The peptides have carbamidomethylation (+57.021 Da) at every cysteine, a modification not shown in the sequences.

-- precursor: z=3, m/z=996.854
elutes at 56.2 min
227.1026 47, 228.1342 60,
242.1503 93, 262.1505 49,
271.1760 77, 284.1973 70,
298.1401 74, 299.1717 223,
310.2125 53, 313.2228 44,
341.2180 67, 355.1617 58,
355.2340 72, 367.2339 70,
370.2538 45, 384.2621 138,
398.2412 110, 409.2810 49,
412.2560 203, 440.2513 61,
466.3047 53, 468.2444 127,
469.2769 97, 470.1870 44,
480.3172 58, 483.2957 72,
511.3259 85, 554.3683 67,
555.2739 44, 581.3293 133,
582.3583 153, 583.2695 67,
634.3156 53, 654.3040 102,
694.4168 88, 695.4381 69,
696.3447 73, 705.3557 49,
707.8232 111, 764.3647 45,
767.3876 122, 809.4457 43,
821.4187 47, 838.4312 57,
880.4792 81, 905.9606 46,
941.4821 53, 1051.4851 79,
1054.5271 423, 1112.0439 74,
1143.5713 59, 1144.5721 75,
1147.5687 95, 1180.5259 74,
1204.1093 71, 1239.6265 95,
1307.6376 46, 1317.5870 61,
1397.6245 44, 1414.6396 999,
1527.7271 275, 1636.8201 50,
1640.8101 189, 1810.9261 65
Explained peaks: 634.3156 = y6, 705.3557 = y7, 1051.4851 = y10, 1180.5259 = y11, 1317.5870 = y12, 1414.6396 = y13, 707.8232 = y13^2+, 1527.7271 = y14, 764.3647 = y14^2+, 1640.8101 = y15, 1810.9261 = y17, 905.9606 = y17^2+, 941.4821 = y18^2+, 1054.5271 = y20^2+, 1112.0439 = y21^2+, 1147.5687 = y22^2+, 1204.1093 = y23^2+, 1239.6265 = y24^2+, 284.1973 = b3, 341.2180 = b4, 412.2560 = b5, 511.3259 = b6, 582.3583 = b7, 695.4381 = b8, 1397.6245 = y13-NH3, 313.2228 = a4, 384.2621 = a5, 554.3683 = a7, 227.1026 = int. PE, 228.1342 = int. GAV, 242.1503 = int. IGA, 298.1401 = int. PEA, 299.1717 = int. GAVA, 355.1617 = int. PEAG, 355.2340 = int. LIGA, 468.2444 = int. PEAGI, 581.3293 = int. PEAGII
Best hit: GLIGAVALADPEAGIILPHENTMAGTVSDR
Estimated confidence: confident
Modified residues: none
Chemical formula: C129H214N36O43S
Theoretical neutral mass: 2987.5386 Da
Matched intensity: 72%
Protein: DUF1015 domain-containing protein (FRAAL5189, Q0RFB7)
Protein's organism: Frankia alni
Precursor neutral mass: 2987.540 Da
Residues whose order the peaks leave open: G1-I3, P11-E12, G14-I15, N21-M23, G25-R30

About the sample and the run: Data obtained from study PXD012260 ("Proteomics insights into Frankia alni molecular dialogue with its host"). The sample was sourced from Frankia alni ACN14a. Sample conditions: strain: ACN14a. The protease here was trypsin. The experiment used Q Exactive as its mass spectrometer.